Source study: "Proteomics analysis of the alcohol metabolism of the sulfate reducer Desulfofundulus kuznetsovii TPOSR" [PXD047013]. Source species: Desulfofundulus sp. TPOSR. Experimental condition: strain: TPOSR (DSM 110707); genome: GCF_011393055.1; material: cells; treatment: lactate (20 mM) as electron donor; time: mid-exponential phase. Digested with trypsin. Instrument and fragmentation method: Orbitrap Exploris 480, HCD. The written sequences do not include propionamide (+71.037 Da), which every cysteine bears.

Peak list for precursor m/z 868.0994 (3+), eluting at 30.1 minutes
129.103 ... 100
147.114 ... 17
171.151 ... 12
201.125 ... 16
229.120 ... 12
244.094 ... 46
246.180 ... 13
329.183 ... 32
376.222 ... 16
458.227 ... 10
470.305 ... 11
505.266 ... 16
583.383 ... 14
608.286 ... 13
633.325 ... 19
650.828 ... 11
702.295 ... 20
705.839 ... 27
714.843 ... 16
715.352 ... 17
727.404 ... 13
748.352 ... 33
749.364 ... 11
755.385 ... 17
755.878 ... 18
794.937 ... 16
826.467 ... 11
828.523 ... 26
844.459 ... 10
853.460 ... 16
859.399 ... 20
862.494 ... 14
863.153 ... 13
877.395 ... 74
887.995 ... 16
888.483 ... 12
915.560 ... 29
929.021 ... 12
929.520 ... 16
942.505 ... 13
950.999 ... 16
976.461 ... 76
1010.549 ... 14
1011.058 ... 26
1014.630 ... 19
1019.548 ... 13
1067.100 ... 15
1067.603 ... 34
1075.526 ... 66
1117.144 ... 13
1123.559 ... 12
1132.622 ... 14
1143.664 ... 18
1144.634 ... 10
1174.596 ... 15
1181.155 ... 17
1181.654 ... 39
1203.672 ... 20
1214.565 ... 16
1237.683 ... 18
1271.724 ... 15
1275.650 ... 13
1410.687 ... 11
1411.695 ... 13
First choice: AGDITEDPATKDLTVVVEDQETQK
Confidence: 99%
Formula: C109H180N28O45 | Calculated monoisotopic mass: 2601.2657 Da | Bond coverage: 15 of 23 | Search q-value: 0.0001 | Protein: Quinone-modifying oxidoreductase subunit QmoA (SAMN02745219_03059, A0A1M6L541) | Neutral mass: 2601.276 Da
Ions assigned: 129.103 is y1-H2O, 976.461 is y8, 877.395 is y7, 1075.526 is y9, 244.094 is b3, 748.352 is y6, 705.839 is b14-H2O++, 702.295 is b7, 633.325 is y5, 755.878 is b15-NH3++, 147.114 is y1, 755.385 is b15-H2O++, 376.222 is y3, 1214.565 is b12, 505.266 is y4, 201.125 is int(TV), 950.999 is y17++, 714.843 is b14++, 1174.596 is y10, 1275.650 is y11, 1411.695 is b14-H2O M+1, 1123.559 is y20++, 229.120 is int(DI), 1410.687 is b14-H2O, 458.227 is b5
Apparently also in the isolation window: KIEVIYSGELAKQEVSPITTAVVK, 3+, precursor 868.17. Ions: 246.180 is y2, 583.383 is b5, 828.523 is y8, 915.560 is y9, 1014.630 is y10, 1019.548 is b9, 1143.664 is y11, 1203.672 is b11, 1271.724 is y12